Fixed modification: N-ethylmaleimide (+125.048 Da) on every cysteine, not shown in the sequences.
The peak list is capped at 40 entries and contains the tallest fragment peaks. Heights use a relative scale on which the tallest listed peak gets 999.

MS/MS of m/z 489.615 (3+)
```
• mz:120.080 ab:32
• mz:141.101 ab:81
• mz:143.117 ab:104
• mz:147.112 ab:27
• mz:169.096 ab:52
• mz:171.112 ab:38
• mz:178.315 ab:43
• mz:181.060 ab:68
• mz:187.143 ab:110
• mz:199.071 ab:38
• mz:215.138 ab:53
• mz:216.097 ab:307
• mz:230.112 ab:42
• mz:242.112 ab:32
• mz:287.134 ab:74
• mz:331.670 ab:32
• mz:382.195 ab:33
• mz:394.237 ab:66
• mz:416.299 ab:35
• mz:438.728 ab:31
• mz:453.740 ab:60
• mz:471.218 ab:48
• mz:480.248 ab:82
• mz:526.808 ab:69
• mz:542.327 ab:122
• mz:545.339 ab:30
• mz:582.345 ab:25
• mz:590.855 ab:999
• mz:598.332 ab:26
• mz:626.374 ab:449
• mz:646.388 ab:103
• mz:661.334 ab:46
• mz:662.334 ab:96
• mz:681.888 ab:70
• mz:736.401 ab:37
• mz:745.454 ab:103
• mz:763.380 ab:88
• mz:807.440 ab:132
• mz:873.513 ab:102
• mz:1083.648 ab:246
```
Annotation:
141.101 → internal-AP-CO
147.112 → y1
169.096 → internal-AP
199.071 → b2-NH3
216.097 → b2
287.134 → b3
394.237 → y10^3
416.299 → y3
542.327 → y9^2
545.339 → y4
582.345 → y10-NH3^2
590.855 → y10^2
626.374 → y11^2
646.388 → y5
681.888 → y12-NH3^2
745.454 → y6
873.513 → y7
1083.648 → y9
Putative peptide: SQAPPIQVTELRK
Confidence: 99%
Modified residues: none | Elemental formula: C64H111N19O20 | Bonds covered: 9 of 12 | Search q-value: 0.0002 | Observed mass: 1465.823 Da

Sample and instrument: Species in the dataset: Yarrowia lipolytica and Rhodotorula toruloides. Sample details: strain: IFO0880; material: cells; method: label-free data-dependent acquisition, Orbitrap Fusion Lumos. Proteolytic enzyme: trypsin. Peptide fragmentation: HCD.